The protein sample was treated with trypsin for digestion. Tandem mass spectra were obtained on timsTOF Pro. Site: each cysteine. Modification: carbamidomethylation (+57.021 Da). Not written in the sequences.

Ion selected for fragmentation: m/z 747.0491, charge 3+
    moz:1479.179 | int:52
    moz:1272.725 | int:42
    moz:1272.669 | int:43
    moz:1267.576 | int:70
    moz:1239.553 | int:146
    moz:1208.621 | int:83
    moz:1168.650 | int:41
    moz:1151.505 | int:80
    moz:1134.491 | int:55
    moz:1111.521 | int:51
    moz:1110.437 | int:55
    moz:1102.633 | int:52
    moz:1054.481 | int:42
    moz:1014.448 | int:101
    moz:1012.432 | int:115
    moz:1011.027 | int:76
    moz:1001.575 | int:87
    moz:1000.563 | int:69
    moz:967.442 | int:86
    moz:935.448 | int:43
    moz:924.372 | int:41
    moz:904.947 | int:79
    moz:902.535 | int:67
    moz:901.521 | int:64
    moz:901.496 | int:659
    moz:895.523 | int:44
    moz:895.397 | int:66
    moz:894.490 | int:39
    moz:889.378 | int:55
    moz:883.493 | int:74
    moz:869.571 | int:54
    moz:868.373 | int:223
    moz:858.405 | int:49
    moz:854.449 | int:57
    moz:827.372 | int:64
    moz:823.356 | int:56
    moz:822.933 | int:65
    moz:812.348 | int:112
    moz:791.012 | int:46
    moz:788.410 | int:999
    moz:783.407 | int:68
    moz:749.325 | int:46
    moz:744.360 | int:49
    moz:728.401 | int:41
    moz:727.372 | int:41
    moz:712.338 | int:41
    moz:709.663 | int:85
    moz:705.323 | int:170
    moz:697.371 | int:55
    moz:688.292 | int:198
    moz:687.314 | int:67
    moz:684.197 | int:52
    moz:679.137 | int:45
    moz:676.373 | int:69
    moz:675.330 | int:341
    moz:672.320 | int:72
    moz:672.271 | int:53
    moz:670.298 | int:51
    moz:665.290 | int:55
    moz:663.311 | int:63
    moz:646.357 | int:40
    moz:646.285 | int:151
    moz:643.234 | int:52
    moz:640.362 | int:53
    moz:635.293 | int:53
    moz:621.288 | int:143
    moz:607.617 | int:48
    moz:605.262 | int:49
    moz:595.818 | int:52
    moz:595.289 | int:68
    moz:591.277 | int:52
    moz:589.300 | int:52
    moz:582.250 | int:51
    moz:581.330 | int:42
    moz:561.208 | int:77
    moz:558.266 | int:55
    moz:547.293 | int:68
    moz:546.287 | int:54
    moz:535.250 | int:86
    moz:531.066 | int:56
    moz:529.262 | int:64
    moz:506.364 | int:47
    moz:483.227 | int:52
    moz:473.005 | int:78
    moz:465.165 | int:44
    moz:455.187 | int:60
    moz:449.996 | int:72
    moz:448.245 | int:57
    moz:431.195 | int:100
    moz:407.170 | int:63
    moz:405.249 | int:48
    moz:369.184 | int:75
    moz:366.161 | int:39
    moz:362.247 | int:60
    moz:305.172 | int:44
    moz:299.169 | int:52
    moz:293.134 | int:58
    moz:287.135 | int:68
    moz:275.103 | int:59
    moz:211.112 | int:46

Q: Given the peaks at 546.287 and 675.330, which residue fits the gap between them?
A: Taking the difference yields 129.043, in agreement with glutamate (E), residue mass 129.043.

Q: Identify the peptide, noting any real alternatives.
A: NLADYQYVSNAVILELEER
Estimated confidence: near certain, 99%
Alternative assignments: nothing close

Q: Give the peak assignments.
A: 211.112 = b2-17, 287.135 = y2-17, 299.169 = b3, 455.187 = int YQY, 529.262 = y4-17, 546.287 = y4, 675.330 = y5, 687.314 = b6-18, 688.292 = b6-17, 705.323 = b6, 788.410 = y6, 822.933 = y14-18^2, 868.373 = b7, 883.493 = y7-18, 901.496 = y7, 904.947 = y15-17^2, 967.442 = b8, 1000.563 = y8, 1001.575 = y8 iso1, 1054.481 = b9, 1151.505 = b10-17, 1239.553 = b11, 1272.669 = y11

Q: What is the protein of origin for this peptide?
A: C1q domain-containing protein (A0A673W5V8, Salmo trutta), residues 118 to 136.

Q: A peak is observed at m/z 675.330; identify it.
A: The peak at m/z 675.330 belongs to y5, i.e. the last 5 residues (ELEER), charge 1+.